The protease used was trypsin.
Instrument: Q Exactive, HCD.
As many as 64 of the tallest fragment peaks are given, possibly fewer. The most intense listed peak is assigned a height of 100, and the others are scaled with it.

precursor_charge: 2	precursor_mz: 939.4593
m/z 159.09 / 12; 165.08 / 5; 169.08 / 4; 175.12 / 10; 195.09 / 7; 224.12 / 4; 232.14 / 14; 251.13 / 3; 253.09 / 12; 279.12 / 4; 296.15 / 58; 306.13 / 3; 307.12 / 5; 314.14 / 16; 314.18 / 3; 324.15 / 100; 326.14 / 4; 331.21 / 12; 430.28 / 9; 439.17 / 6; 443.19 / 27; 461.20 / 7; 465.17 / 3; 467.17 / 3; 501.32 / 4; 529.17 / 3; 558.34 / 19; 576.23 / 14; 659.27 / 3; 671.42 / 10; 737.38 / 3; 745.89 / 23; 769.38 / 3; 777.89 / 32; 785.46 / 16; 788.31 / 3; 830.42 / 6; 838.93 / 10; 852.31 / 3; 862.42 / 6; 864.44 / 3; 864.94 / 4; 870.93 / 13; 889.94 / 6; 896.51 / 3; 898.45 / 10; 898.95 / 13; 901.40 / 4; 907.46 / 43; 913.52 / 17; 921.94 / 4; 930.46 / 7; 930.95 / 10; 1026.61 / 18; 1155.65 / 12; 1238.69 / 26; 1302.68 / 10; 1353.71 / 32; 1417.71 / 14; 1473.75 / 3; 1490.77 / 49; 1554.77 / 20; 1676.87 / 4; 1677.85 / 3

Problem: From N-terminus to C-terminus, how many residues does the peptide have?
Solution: Number of residues: 16.

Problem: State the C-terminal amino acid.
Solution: It is arginine (R).

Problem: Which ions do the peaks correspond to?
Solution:
175.12,y1 +R
232.14,y2 +G
331.21,y3 +V
430.28,y4 +V
501.32,y5 +A
558.34,y6 +G
671.42,y7 +L
785.46,y8 +N
913.52,y9 +Q
1026.61,y10 +L
1155.65,y11 +E
1302.68,y12 +M[Oxidation]
1417.71,y13 +D
1554.77,y14 +H
777.89,y14++
870.93,y15++ +W
324.15,b2 +HW
461.20,b3 +H
576.23,b4 +D
852.31,b6 +M[Oxidation]E
314.18,y3-NH3
1238.69,y12-CH4SO
1353.71,y13-CH4SO
1490.77,y14-CH4SO
745.89,y14-CH4SO++
769.38,y14-NH3++
838.93,y15-CH4SO++
862.42,y15-NH3++
306.13,b2-H2O
443.19,b3-H2O
659.27,b5-CH4SO
901.40,b7-CH4SO
296.15,a2
907.46,parent-CH4SO++
930.46,parent-H2O++
930.95,parent-NH3++
253.09,internal-HD
439.17,internal-WHD
529.17,internal-HDM[Oxidation]E
159.09,immonium W

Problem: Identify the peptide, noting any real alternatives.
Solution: HWHDM[Oxidation]ELQNLGAVVGR (0.99)

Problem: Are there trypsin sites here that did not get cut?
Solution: Missed cleavages: none.

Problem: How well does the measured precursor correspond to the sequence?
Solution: The computed m/z is 939.4574; the error is therefore +2.0 ppm.

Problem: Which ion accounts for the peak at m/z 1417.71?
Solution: The peak at m/z 1417.71 is y13: the last 13 residues (DMELQNLGAVVGR), charge 1+.